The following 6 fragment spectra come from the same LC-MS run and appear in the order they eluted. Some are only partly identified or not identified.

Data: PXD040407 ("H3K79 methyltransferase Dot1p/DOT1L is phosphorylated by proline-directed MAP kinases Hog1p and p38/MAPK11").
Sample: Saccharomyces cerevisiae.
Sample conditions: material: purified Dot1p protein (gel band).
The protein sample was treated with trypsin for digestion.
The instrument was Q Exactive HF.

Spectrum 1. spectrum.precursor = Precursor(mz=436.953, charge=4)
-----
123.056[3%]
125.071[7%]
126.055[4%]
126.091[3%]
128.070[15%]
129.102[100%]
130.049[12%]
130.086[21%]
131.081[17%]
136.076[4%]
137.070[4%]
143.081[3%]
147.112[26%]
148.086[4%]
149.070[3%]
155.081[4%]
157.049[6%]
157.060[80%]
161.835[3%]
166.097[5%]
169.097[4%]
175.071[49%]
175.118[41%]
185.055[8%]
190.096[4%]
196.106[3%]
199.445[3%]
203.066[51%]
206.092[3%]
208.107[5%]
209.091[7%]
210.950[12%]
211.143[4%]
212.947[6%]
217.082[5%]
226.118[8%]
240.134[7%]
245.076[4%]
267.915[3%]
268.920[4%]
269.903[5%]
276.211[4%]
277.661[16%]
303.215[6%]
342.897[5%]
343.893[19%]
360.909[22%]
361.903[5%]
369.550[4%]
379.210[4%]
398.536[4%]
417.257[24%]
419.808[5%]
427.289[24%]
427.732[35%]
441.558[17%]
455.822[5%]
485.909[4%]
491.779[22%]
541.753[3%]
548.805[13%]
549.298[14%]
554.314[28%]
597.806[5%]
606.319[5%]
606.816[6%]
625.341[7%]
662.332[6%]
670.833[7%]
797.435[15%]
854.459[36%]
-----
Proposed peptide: SDSDEN[Deamidated]NKGGSVHNKR
Estimated probability: 55%
Other candidates: SDSDENN[Deamidated]KGGSVHNKR - 45%
Observed mass: 1743.783 Da
Peak labels, assuming the first: 175.071 a2 | 175.118 y1 | 185.055 b2-H2O | 203.066 b2 | 277.661 y4²⁺ | 303.215 y2 | 417.257 y3 | 427.732 y8²⁺ | 485.909 y13³⁺ | 491.779 y9²⁺ | 548.805 y10²⁺ | 554.314 y4 | 597.806 y11-NH3²⁺ | 606.319 y11²⁺ | 606.816 y11²⁺+i | 662.332 y12-NH3²⁺ | 670.833 y12²⁺ | 797.435 y7 | 854.459 y8

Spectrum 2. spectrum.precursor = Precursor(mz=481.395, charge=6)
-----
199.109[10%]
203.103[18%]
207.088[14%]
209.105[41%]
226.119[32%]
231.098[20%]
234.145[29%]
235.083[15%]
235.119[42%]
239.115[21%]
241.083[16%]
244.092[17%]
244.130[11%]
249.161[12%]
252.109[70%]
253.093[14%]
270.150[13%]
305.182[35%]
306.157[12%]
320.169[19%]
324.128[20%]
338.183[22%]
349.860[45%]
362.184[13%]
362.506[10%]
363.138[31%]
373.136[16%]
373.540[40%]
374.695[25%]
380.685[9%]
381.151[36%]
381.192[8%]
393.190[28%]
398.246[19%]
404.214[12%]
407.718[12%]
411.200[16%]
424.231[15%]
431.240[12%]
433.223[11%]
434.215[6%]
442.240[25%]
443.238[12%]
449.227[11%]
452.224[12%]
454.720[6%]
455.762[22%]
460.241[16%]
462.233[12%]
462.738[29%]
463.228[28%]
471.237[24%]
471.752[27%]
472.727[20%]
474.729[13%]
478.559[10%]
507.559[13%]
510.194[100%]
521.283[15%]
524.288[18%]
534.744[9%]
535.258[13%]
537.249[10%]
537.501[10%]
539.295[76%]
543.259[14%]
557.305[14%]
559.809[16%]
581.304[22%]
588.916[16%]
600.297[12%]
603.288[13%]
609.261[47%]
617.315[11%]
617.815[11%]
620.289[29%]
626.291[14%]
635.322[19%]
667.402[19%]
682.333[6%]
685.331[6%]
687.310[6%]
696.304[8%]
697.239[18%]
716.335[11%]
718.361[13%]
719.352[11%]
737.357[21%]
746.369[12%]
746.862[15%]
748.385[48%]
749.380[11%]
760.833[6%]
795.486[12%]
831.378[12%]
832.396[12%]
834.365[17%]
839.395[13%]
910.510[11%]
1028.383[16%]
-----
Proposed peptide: HNEEVKTETHGEEEDAHDKKPHASK with an M+1 precursor
Estimated probability: 99%
Intensity explained: 59%
Observed mass: 2882.326 Da (M+1 peak)
Peak labels: 203.103 internal TE-CO | 209.105 internal AH | 231.098 internal TE | 234.145 y2 | 235.083 b2-NH3 | 235.119 internal PH | 239.115 internal TH | 244.092 internal NE | 244.130 internal DK | 252.109 b2 | 253.093 internal HD | 270.150 y5²⁺ | 305.182 y3 | 306.157 internal PHA | 324.128 internal HGE | 349.860 y9³⁺ | 363.138 b3-H2O | 373.136 internal NEE | 373.540 y10³⁺ | 381.151 b3 | 393.190 internal PHAS | 398.246 y7²⁺ | 411.200 b7-NH3²⁺ | 424.231 y4-H2O | 442.240 y4 | 452.224 internal AHDK | 455.762 y8²⁺ | 460.241 internal KTET | 507.559 b13³⁺ | 510.194 b4 | 521.283 y5-H2O | 524.288 y9²⁺ | 534.744 b9²⁺ | 539.295 y5 | 559.809 y10²⁺ | 588.916 b15³⁺ | 603.288 b10²⁺ | 609.261 b5 | 617.315 y11²⁺ | 617.815 y11²⁺+i | 687.310 b12-H2O²⁺ | 696.304 b12²⁺ | 719.352 b6-H2O | 737.357 b6 | 746.369 y13²⁺ | 760.833 b13²⁺ | 795.486 y7 | 839.395 y15²⁺ | 910.510 y8

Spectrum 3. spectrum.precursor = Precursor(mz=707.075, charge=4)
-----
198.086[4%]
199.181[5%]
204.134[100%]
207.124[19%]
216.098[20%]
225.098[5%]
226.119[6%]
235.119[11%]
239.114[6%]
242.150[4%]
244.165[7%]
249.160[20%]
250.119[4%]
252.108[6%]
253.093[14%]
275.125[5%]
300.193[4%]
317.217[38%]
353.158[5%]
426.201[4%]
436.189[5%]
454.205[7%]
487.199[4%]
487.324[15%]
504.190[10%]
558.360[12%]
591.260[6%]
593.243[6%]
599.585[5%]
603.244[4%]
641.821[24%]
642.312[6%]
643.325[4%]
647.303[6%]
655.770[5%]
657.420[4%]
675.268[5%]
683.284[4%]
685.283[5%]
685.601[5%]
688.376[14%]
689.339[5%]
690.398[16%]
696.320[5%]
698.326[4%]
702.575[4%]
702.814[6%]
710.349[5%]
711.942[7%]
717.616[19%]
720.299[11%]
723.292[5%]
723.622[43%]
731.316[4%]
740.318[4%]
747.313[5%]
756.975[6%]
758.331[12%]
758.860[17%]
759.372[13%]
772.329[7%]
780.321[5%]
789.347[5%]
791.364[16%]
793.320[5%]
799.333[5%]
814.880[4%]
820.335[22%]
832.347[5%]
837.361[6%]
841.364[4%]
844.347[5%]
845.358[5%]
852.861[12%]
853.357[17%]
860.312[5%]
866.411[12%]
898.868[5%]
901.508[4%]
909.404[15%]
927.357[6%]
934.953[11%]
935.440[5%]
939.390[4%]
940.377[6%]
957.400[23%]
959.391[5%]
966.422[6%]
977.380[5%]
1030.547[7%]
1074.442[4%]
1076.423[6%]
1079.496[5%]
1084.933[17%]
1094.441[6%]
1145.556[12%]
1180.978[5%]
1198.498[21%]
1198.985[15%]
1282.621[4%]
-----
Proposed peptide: NTTHHNN[Deamidated]HHSQPHHDEEDVAGLIGK
Estimated probability: 75%
Other candidates: NTTHHN[Deamidated]NHHSQPHHDEEDVAGLIGK - 20%
Observed mass: 2824.271 Da
Peak labels, assuming the first: 198.086 b2-H2O | 204.134 y2 | 207.124 internal PH-CO | 216.098 b2 | 225.098 internal HS | 226.119 internal QP | 235.119 internal PH | 239.114 internal TH | 242.150 internal AGL | 244.165 y5²⁺ | 252.108 internal HN | 253.093 internal N[Deamidated]H | 275.125 internal HH | 300.193 y3-NH3 | 317.217 y3 | 353.158 b6²⁺ | 436.189 b4-H2O | 454.205 b4 | 487.324 y5 | 558.360 y6 | 591.260 b5 | 641.821 y12²⁺ | 657.420 y7 | 685.283 b17³⁺ | 702.575 precursor-H2O⁴⁺ | 702.814 precursor-NH3⁴⁺ | 710.349 y13²⁺ | 723.622 b18³⁺ | 758.860 y14²⁺ | 772.329 b13²⁺ | 780.321 b20³⁺ | 791.364 y21³⁺ | 799.333 b21³⁺ | 820.335 b7 | 832.347 b14-NH3²⁺ | 866.411 y16²⁺ | 901.508 y9 | 934.953 y17²⁺ | 939.390 b8-H2O | 940.377 b8-NH3 | 957.400 b8 | 1030.547 y10 | 1076.423 b9-H2O | 1084.933 b18²⁺ | 1094.441 b9 | 1145.556 y11 | 1198.498 b21²⁺ | 1282.621 y12

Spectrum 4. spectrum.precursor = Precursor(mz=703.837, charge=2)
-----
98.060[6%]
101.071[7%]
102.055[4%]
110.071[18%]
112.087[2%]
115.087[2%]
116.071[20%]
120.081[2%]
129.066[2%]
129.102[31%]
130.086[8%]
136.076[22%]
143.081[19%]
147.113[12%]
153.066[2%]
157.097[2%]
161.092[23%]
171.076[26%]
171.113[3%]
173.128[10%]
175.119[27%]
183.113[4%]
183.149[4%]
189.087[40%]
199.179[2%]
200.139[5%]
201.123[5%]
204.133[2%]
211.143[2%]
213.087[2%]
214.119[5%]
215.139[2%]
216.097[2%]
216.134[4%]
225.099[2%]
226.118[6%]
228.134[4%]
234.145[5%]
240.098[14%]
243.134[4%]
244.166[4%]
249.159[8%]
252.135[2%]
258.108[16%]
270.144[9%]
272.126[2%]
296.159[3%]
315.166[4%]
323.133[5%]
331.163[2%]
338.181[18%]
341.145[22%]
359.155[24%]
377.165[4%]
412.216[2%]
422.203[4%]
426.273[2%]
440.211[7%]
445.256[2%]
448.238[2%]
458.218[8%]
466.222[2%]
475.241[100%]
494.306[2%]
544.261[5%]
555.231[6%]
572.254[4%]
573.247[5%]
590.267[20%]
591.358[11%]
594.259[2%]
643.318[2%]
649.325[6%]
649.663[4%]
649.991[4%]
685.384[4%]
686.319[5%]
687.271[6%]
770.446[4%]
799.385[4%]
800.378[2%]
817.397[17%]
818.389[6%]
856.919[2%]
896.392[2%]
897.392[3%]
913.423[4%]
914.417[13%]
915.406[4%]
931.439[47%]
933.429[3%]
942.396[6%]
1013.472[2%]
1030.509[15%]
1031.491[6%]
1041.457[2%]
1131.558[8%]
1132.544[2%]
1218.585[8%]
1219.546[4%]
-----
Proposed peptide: STSTVNLNN[Deamidated]HYR
Estimated probability: 65%
Other candidates: STSTVNLN[Deamidated]NHYR - 30%
Observed mass: 1405.659 Da
Peak labels, assuming the first: 110.071 immonium H | 112.087 immonium R-NH3 | 136.076 immonium Y | 161.092 a2 | 171.076 b2-H2O | 173.128 internal TV-CO | 175.119 y1 | 183.113 internal TV-H2O | 189.087 b2 | 200.139 internal NL-CO | 201.123 internal TV | 214.119 internal VN | 228.134 internal NL | 258.108 b3-H2O | 315.166 internal TVN | 338.181 y2 | 359.155 b4-H2O | 377.165 b4 | 458.218 b5-H2O | 466.222 y7²⁺ | 475.241 y3 | 572.254 y4-H2O | 573.247 b6-NH3 | 799.385 b8-H2O | 800.378 b8-NH3 | 817.397 b8 | 914.417 b9-H2O | 915.406 b9-NH3 | 931.439 y7 | 1013.472 y8-NH3 | 1030.509 y8 | 1131.558 y9 | 1218.585 y10

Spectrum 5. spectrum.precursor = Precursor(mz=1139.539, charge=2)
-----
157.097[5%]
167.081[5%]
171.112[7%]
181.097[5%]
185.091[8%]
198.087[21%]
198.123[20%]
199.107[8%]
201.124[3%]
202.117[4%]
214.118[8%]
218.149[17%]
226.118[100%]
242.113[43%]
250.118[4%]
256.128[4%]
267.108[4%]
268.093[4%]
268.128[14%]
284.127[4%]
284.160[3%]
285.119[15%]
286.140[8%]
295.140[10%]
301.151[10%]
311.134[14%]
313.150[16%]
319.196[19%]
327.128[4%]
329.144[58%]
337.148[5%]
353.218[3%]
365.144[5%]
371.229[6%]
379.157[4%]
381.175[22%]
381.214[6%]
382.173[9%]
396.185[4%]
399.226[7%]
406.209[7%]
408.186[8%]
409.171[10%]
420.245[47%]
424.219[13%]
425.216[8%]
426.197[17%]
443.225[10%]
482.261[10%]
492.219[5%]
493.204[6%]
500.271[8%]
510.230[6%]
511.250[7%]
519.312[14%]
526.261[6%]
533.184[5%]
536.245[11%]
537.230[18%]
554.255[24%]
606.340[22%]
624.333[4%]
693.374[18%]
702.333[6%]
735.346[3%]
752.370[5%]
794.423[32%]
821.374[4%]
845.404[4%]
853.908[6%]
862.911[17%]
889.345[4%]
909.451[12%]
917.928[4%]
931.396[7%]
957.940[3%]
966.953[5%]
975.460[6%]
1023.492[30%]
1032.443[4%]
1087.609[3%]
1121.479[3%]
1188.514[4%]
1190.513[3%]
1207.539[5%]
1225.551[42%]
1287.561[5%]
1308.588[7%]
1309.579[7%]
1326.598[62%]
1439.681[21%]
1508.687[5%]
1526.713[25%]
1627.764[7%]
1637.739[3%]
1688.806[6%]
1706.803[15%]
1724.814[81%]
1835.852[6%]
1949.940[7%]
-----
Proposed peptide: [Delta:H(2)C(2)]-TNSPQPTSLTSDNDTSSVTTAK
Estimated probability: 80%
Other candidates: something else - 20%
Observed mass: 2277.063 Da
Peak labels: 157.097 internal SP-CO | 167.081 internal SP-H2O | 171.112 internal PT-CO | 181.097 internal PT-H2O | 185.091 internal SP | 198.123 internal PQ-CO | 199.107 internal PT | 201.124 y2-NH3 | 214.118 a2 | 218.149 y2 | 226.118 internal PQ | 242.113 b2 | 268.128 internal PTS-H2O | 286.140 internal PTS | 295.140 internal SPQ-H2O | 301.151 a3 | 311.134 b3-H2O | 313.150 internal SPQ | 319.196 y3 | 329.144 b3 | 408.186 b4-H2O | 409.171 b4-NH3 | 420.245 y4 | 424.219 internal PQPT | 426.197 b4 | 500.271 internal PTSLT | 511.250 internal PQPTS | 519.312 y5 | 526.261 a5 | 536.245 b5-H2O | 537.230 b5-NH3 | 554.255 b5 | 606.340 y6 | 624.333 internal PQPTSL | 693.374 y7 | 794.423 y8 | 821.374 b8-H2O | 853.908 y17-H2O²⁺ | 862.911 y17²⁺ | 909.451 y9 | 917.928 y18-H2O²⁺ | 966.953 y19-NH3²⁺ | 975.460 y19²⁺ | 1023.492 y10 | 1207.539 y12-H2O | 1225.551 y12 | 1308.588 y13-H2O | 1309.579 y13-NH3 | 1326.598 y13 | 1439.681 y14 | 1526.713 y15 | 1627.764 y16 | 1706.803 y17-H2O | 1724.814 y17 | 1835.852 y18-NH3 | 1949.940 y19

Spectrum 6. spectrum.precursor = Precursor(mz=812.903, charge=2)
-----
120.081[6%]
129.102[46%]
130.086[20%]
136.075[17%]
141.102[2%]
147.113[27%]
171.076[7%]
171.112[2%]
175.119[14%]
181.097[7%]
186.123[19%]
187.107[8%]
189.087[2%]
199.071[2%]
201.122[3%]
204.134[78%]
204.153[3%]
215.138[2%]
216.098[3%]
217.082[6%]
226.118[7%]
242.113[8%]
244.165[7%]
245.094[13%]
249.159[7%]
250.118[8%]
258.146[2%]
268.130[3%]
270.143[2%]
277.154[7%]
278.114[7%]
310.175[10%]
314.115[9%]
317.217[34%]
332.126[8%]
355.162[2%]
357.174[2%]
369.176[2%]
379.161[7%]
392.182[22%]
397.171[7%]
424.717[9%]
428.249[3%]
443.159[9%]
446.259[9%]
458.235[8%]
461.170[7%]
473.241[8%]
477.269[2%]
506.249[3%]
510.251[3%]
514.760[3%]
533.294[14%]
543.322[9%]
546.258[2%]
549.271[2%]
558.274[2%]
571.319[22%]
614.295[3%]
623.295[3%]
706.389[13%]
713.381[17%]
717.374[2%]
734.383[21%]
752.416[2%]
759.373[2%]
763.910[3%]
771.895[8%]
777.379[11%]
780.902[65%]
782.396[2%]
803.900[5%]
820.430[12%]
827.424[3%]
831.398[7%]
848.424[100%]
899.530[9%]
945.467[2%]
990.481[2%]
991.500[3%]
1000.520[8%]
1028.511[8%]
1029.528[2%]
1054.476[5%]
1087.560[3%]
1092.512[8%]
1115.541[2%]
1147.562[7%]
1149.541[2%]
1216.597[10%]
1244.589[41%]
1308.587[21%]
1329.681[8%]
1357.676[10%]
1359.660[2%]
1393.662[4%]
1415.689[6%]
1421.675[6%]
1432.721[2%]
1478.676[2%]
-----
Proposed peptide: [Acetyl]-RSTAIYNPM[Oxidation]SEIGK
Estimated probability: 35%
Other candidates: something else - 65%
Observed mass: 1623.791 Da
Peak labels: 129.102 y1-H2O | 130.086 y1-NH3 | 136.075 immonium Y | 147.113 y1 | 171.076 internal ST-H2O | 171.112 internal IG | 186.123 y2-H2O | 187.107 y2-NH3 | 189.087 internal ST | 199.071 internal SE-H2O | 204.134 y2 | 217.082 internal SE | 245.094 internal PM[Oxidation] | 249.159 internal IY-CO | 250.118 internal YN-CO | 277.154 internal IY | 278.114 internal YN | 314.115 internal PM[Oxidation]S-H2O | 317.217 y3 | 332.126 internal PM[Oxidation]S | 424.717 b7²⁺ | 428.249 y4-H2O | 446.259 y4 | 458.235 b4 | 461.170 internal PM[Oxidation]SE | 473.241 b8²⁺ | 533.294 y5 | 543.322 a5 | 571.319 b5 | 706.389 a6 | 713.381 y7-CH4SO | 734.383 b6 | 759.373 y7-H2O | 777.379 y7 | 780.902 precursor-CH4SO²⁺ | 803.900 precursor-H2O²⁺ | 820.430 a7 | 827.424 y8-CH4SO | 831.398 b7-NH3 | 848.424 b7 | 990.481 y9-CH4SO | 1028.511 b9-CH4SO | 1054.476 y9 | 1092.512 b9 | 1115.541 b10-CH4SO | 1244.589 b11-CH4SO | 1308.587 b11 | 1357.676 b12-CH4SO | 1421.675 b12